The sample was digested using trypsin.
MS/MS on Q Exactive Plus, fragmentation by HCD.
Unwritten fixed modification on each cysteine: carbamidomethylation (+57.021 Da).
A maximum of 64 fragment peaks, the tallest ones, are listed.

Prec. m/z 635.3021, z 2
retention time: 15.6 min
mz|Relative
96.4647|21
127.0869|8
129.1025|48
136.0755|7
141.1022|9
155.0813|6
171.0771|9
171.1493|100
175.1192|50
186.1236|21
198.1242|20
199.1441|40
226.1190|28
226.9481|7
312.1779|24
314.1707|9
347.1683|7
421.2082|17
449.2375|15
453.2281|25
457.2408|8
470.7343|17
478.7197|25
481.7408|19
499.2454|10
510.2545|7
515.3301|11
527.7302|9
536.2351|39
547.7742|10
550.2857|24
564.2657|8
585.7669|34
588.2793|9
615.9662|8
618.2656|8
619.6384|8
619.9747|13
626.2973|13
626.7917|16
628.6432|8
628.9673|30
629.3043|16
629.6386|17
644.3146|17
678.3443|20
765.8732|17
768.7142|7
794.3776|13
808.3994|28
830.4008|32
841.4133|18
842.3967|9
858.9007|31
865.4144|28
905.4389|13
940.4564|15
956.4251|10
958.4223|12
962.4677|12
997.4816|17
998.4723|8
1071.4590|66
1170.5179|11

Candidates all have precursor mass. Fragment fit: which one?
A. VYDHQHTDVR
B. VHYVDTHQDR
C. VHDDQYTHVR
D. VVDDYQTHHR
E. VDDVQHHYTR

Answer: D
b and y ions matched: 3 for A, 3 for B, 3 for C, 16 for D and 7 for E.

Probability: 99%
Annotated peaks:
136.0755  imm. Y
171.1493  a2
175.1192  y1
199.1441  b2
312.1779  y2
314.1707  b3
421.2082  y6^2
449.2375  y3
478.7197  y7^2
536.2351  y8^2
550.2857  y4
585.7669  y9^2
626.2973  parent-H2O^2
626.7917  parent-NH3^2
678.3443  y5
841.4133  y6
956.4251  y7
958.4223  b8
1071.4590  y8
1170.5179  y9